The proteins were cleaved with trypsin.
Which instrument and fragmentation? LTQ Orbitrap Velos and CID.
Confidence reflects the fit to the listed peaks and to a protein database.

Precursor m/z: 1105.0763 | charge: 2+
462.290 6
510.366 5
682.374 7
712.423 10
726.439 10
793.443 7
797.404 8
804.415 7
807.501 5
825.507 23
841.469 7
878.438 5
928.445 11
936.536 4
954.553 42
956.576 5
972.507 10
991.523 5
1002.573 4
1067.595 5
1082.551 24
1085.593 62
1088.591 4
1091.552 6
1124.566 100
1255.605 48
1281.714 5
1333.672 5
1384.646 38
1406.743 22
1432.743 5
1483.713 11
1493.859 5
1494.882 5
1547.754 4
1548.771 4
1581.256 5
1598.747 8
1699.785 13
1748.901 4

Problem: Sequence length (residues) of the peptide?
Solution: The peptide is 20 residues long.

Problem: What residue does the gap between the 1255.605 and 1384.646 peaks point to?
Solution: For a gap of 129.041, the match is glutamate (E), with residue mass 129.043.

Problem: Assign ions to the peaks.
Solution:
y4 462.290
y6 +GY 682.374
y7 +D 797.404
y8 +M 928.445
y10 +PV 1124.566
y11 +M 1255.605
y12 +E 1384.646
y13 +V 1483.713
y14 +D 1598.747
y15 +T 1699.785
b5 510.366
b7 +TD 726.439
b8 +V 825.507
b9 +E 954.553
b10 +M 1085.593
b12 +PV 1281.714
b8-H2O 807.501
b9-H2O 936.536

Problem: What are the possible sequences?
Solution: VALLITDVEMPVMDGYTLTK
How sure: very high, 99%
Runners-up: none

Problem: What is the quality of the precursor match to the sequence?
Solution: The expected m/z is 1105.0784, making the error -1.9 ppm.

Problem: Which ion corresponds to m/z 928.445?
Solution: Ion: y8. m/z: 928.445. Corresponds to the last 8 residues (MDGYTLTK), charge 1+.

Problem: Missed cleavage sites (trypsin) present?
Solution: No site was missed.